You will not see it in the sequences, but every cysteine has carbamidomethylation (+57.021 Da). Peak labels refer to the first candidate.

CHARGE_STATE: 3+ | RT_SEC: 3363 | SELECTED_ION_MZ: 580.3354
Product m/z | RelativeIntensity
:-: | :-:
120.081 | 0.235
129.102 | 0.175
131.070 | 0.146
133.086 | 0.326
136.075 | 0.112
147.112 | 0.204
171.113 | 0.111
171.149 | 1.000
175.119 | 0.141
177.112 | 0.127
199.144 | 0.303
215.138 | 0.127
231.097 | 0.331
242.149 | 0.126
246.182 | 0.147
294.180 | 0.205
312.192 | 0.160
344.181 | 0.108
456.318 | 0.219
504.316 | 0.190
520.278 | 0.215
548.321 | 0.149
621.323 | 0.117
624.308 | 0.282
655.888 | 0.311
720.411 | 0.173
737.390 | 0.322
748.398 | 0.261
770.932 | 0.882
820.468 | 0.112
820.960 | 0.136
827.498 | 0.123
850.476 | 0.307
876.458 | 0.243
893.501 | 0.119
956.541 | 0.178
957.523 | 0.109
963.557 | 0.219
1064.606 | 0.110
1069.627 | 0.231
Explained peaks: 147.112: y1 +K; 246.182: y2 +V; 456.318: y4 +PL; 827.498: y7 +KDQ; 956.541: y8 +E; 1069.627: y9 +L; 655.888: y11++ +IQ; 720.411: y12++ +E; 770.932: y13++ +T; 820.468: y14++ +V; 199.144: b2 +VV; 129.102: y1-H2O; 171.149: a2; 231.097: int TE; 242.149: int IQ; 344.181: int TEI
Sequence: VVTEIQLEKDQPLVK (99%)
PTMs: none; Mass error: -1.9 ppm; Cleavages seen: 10 of 14; From protein: Mediator of DNA damage checkpoint protein 1 (MDC1, Q14676); Protein's organism: Homo sapiens; Order not fixed by the main ion series: I5-Q6, K9-Q11, P12-L13

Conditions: The sample analysed here came from Homo sapiens. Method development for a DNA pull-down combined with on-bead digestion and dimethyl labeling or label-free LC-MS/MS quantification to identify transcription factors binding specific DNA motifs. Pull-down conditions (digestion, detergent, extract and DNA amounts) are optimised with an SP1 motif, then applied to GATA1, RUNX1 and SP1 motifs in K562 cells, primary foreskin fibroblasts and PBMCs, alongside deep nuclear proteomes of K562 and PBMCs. Sample details: method: label-free. Precursor fragmentation: HCD.